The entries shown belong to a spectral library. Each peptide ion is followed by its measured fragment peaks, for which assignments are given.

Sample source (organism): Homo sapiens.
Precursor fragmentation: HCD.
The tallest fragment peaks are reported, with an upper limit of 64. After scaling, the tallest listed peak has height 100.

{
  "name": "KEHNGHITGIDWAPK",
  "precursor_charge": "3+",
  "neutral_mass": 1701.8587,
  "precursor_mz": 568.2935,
  "peakList": [[110.071,31,"immonium H"],[129.102,81,"y1-H2O"],[130.065,15],[130.086,19,"y1-NH3"],[147.113,37,"y1"],[159.091,12,"immonium W"],[209.103,5],[209.128,4],[226.155,27,"y2-H2O"],[240.134,6,"b2-H2O"],[244.165,100,"y2"],[249.097,5],[278.153,35],[304.161,4],[306.472,4],[309.129,7,"HNG internal"],[315.203,15,"y3"],[329.165,4],[329.655,16],[338.169,19],[343.159,4,"b6-H2O++"],[343.654,5,"b6-NH3++"],[352.166,26,"b6++"],[372.199,4],[377.191,4,"b3-H2O"],[377.686,5],[386.199,12],[393.179,5],[394.710,34],[408.706,4,"b7++"],[418.190,4],[446.004,5],[446.187,5,"HNGH internal"],[450.227,6,"b8-H2O++"],[464.142,4],[488.238,5],[501.281,32,"y4"],[542.945,4],[566.272,4,"b5"],[583.792,5],[597.290,5],[598.301,5,"y5-H2O"],[601.797,14,"b11++"],[616.306,13,"y5"],[626.295,5],[644.309,12],[675.336,5],[680.848,4],[685.311,5,"b6-H2O"],[686.293,5,"b6-NH3"],[703.321,27,"b6"],[723.374,7,"y13++"],[742.324,16],[744.306,4],[786.407,26,"y7"],[816.404,5,"b7"],[857.349,56],[887.456,47,"y8"],[901.135,4],[945.454,4],[988.395,5],[1000.549,6,"y9"],[1001.530,5],[1415.945,4]]
}
Posterior probability: 99%

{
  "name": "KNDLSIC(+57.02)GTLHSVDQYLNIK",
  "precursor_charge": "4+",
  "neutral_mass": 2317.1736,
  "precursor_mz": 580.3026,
  "peakList": [[185.165,18],[199.180,20],[200.139,10,"LN-CO internal"],[201.123,12,"LS internal"],[217.137,12],[228.135,15,"LN internal"],[260.196,17,"y2"],[301.097,9,"C(+57.02)GT-H2O internal"],[312.165,9],[319.107,17,"C(+57.02)GT internal"],[357.213,10,"y3-NH3"],[358.175,15,"b3"],[374.240,30,"y3"],[409.220,10,"GTLH internal"],[410.166,14],[427.190,17],[454.233,9,"b4-NH3"],[466.756,9],[471.255,17,"b4"],[487.323,38,"y4"],[523.250,20],[540.277,66,"b5-H2O"],[541.264,24,"b5-NH3"],[558.288,100,"b5"],[563.303,8],[569.250,10],[570.864,20],[600.307,10,"y10-NH3++"],[602.366,9],[608.821,33,"y10++"],[621.251,12],[643.379,10,"a6"],[650.390,45,"y5"],[653.361,17,"b6-H2O"],[671.372,57,"b6"],[698.370,12],[707.378,11,"y12-NH3++"],[710.344,10],[715.888,9,"y12++"],[735.390,22,"y13-H2O++"],[744.397,65,"y13++"],[761.418,21,"y6-NH3"],[769.374,9],[770.880,14,"b14++"],[771.472,10],[772.475,11],[778.441,20,"y6"],[779.389,9],[800.394,12],[801.391,20],[806.897,9],[815.408,14,"y14-H2O++"],[815.901,34,"y14-NH3++"],[824.409,78,"y14++"],[870.366,15],[893.472,27,"y7"],[914.486,11],[931.505,12],[932.505,32],[933.489,9],[992.535,10,"y8"],[998.435,11],[1079.566,42,"y9"],[1216.624,19,"y10"]]
}
Posterior probability: 99%

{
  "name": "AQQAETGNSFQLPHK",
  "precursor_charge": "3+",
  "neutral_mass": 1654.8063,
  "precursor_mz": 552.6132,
  "peakList": [[110.072,10,"immonium H"],[120.082,28,"immonium F"],[129.103,21,"y1-H2O"],[130.087,12,"y1-NH3"],[136.076,10],[147.113,23,"y1"],[155.082,14],[166.050,19],[172.109,13,"a2"],[173.093,12,"AE-CO internal"],[173.129,4],[175.120,10],[182.092,6,"b2-H2O"],[183.077,51,"b2-NH3"],[200.104,73,"b2"],[201.088,10,"AE internal"],[207.113,4],[213.087,4],[226.119,4],[229.120,4],[235.121,37,"PH internal"],[240.099,9],[253.131,7],[266.162,8,"y2-H2O"],[284.173,20,"y2"],[311.137,19,"b3-NH3"],[328.163,12,"b3"],[329.148,12,"QAE internal"],[363.215,17,"y3-H2O"],[369.227,8],[381.226,100,"y3"],[454.974,37],[479.980,11],[494.311,30,"y4"],[496.985,7],[556.282,10,"y10-NH3++"],[564.799,16,"y10++"],[604.356,10],[605.346,15,"y5-NH3"],[609.807,10],[614.353,7],[622.368,24,"y5"],[650.832,4],[655.821,8],[657.347,7],[665.335,4],[692.867,7],[711.350,12],[712.343,10],[719.862,26,"y13-H2O++"],[720.358,28,"y13-NH3++"],[744.371,12],[746.359,13,"b14-H2O++"],[769.439,23,"y6"],[770.433,13],[781.864,14],[856.475,26,"y7"],[945.413,7],[970.517,12,"y8"],[1010.521,9],[1027.535,19,"y9"],[1058.479,7],[1128.578,15,"y10"],[1257.631,8,"y11"]]
}
Posterior probability: 99%

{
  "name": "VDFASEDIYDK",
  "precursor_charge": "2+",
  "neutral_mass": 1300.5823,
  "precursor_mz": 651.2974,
  "peakList": [[120.081,87,"immonium F"],[127.087,3],[129.102,12,"y1-H2O"],[130.086,5,"y1-NH3"],[136.075,4,"immonium Y"],[143.118,3],[147.113,18,"y1"],[157.134,2],[159.077,2,"AS internal"],[159.113,2],[169.097,11],[175.119,3],[185.128,3],[187.108,23,"a2"],[191.118,12,"FA-CO internal"],[201.123,2,"DI-CO internal"],[215.102,33,"b2"],[217.082,3,"SE internal"],[217.133,9],[219.113,10,"FA internal"],[229.118,2,"DI internal"],[233.164,5],[235.107,9,"DF-CO internal"],[245.077,3,"ED internal"],[245.129,14],[256.129,2],[260.197,4],[261.159,5],[262.139,10,"y2"],[263.104,6,"DF internal"],[294.181,8],[316.165,1],[327.164,2],[332.108,8,"SED internal"],[334.140,3,"DFA internal"],[351.166,2],[358.212,3],[362.170,14,"b3"],[373.223,6],[374.132,2],[387.201,3],[391.233,100],[392.144,2],[403.145,5,"ASED internal"],[417.194,2],[425.202,22,"y3"],[433.207,2,"b4"],[445.191,3,"SEDI internal"],[504.317,4],[505.766,1],[516.233,4],[532.206,2],[538.288,10,"y4"],[550.216,4],[653.310,9,"y5"],[665.241,2],[782.352,9,"y6"],[863.457,2],[869.387,45,"y7"],[906.455,3],[922.409,3,"y8-H2O"],[940.425,27,"y8"],[1087.494,21,"y9"],[1202.518,17,"y10"]]
}
Posterior probability: 99%